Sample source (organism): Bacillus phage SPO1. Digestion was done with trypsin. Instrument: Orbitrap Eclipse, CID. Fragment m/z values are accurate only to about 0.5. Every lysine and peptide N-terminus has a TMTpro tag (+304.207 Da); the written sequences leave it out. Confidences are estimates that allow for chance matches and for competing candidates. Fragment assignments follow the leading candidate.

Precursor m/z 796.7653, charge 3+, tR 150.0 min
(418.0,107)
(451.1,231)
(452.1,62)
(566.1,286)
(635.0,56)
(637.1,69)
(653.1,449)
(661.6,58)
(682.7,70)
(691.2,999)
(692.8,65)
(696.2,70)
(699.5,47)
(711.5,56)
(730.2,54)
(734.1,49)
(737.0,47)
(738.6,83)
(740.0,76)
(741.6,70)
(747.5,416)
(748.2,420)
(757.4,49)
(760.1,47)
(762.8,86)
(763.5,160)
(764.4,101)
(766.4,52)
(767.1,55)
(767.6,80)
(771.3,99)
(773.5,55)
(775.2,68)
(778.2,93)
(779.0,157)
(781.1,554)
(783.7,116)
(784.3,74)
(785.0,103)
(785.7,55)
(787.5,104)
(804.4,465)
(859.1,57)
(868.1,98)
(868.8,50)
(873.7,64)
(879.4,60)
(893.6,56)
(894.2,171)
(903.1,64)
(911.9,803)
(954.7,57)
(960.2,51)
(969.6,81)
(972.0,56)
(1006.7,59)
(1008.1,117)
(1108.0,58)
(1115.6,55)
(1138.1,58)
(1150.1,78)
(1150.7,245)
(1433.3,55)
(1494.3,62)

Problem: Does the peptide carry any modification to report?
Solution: No, none.

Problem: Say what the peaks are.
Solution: 691.2 (b9^2+); 911.9 (b13^2+); 781.1 (y4); 804.4 (b11^2+); 653.1 (y3); 748.2 (b10^2+); 566.1 (y2); 451.1 (y1); 894.2 (y5); 763.5 (y10^2+); 418.0 (b1); 868.1 (b12^2+); 738.6 (b10-H2O^2+); 969.6 (b14^2+); 452.1 (y1 isotope); 960.2 (b14-H2O^2+); 734.1 (b4)

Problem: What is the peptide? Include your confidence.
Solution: ITTNEQFNELIQSDK (confidence 99%)

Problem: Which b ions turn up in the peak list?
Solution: b1, b4, b9, b10, b11, b12, b13 and b14.

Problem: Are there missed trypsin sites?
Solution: The peptide contains none.

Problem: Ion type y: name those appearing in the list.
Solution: y1, y2, y3, y4, y5 and y10.